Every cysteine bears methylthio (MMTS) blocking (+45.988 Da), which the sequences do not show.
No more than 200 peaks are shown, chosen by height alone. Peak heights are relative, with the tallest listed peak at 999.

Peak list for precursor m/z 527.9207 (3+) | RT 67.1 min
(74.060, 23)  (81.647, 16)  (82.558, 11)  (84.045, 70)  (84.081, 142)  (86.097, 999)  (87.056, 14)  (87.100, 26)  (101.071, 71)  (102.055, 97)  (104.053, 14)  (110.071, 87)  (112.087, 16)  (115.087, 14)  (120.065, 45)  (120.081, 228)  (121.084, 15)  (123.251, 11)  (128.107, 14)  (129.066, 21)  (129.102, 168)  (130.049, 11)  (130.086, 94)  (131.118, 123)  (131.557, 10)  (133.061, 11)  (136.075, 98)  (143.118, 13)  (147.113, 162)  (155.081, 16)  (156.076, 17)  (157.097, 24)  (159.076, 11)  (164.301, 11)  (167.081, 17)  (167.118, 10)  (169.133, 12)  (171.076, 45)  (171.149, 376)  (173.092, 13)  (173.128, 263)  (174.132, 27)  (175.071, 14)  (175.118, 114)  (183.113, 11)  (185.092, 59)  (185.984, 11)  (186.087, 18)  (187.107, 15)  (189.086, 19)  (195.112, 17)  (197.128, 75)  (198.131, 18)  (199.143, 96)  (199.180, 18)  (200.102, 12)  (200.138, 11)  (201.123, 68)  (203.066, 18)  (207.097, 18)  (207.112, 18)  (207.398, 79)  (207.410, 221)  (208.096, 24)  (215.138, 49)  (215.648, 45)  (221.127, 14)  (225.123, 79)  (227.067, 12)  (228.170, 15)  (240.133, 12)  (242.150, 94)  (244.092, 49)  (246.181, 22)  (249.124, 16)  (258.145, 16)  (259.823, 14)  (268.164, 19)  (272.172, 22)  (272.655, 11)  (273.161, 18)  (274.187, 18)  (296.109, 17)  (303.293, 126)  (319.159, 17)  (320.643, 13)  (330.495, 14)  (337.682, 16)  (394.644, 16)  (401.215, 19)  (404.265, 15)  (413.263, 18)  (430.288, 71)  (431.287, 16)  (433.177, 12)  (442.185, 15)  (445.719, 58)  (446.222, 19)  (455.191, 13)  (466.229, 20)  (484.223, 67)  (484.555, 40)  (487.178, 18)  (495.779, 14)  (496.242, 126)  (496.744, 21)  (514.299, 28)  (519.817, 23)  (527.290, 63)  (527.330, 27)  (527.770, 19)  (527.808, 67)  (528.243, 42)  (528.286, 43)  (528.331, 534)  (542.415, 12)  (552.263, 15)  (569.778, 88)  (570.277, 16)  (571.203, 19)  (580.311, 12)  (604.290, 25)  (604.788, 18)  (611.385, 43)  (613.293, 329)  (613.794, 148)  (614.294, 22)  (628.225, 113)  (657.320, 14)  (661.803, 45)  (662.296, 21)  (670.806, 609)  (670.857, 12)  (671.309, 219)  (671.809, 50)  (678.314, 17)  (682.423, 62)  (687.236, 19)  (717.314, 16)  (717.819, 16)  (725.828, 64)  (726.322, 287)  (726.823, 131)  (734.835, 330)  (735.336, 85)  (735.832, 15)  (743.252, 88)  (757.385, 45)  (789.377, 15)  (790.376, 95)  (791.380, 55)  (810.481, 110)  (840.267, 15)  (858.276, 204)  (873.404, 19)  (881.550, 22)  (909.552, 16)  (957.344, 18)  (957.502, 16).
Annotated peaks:
175.118: y1 +R
274.187: y2 +V
430.288: y3 +R
215.648: y3 2+
273.161: y4 2+ +D
337.682: y5 2+ +E
445.719: y7 2+ +SE
496.242: y8 2+ +T
569.778: y9 2+ +F
613.293: y10 2+ +S
670.806: y11 2+ +D
734.835: y12 2+ +Q
242.150: b2 +IQ
413.263: y3-NH3
873.404: y7-NH3
604.290: y10-H2O 2+
661.803: y11-H2O 2+
662.296: y11-NH3 2+
725.828: y12-H2O 2+
726.322: y12-NH3 2+
225.123: b2-NH3
791.380: precursor 2+
171.076: int TS-H2O
175.071: int DS-CO
189.086: int TS
203.066: int DS
221.127: int FT-CO
244.092: int QD
249.124: int FT
74.060: imm. T
84.045: imm. E-H2O
86.097: imm. L/I
101.071: imm. Q
102.055: imm. E
112.087: imm. R-NH3
120.081: imm. F
87.100: imm. L/I isotope
121.084: imm. F isotope
431.287: y3 isotope
446.222: y7 2+ isotope
496.744: y8 2+ isotope
570.277: y9 2+ isotope
604.788: y10-H2O 2+ isotope
613.794: y10 2+ isotope
614.294: y10 2+ 2nd isotope
671.309: y11 2+ isotope
671.809: y11 2+ 2nd isotope
726.823: y12-NH3 2+ isotope
735.336: y12 2+ isotope
735.832: y12 2+ 2nd isotope
Rank 1: IQDSFTSEEDRVR
Match confidence: near certain, 99%
Modified residues: none
Elemental formula: C65H104N20O26
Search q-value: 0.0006
From protein: Partitioning defective 3 homolog (Pard3, Q99NH2)
Species: Mus musculus
Observed mass: 1580.740 Da

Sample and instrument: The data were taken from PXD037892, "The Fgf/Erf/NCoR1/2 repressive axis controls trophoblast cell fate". The sample derives from Mus musculus. The sample: strain: TSGFP trophoblast stem cell line; material: trophoblast stem cells; genotype: Tbl1x-3xFlag overexpression; treatment: PD0325901; dose: 3 µM; extract: anti-FLAG co-immunoprecipitation of nuclear extract, on-bead digest; method: Q Exactive HF. Enzyme used for proteolysis: trypsin. The peptide ions were fragmented by HCD.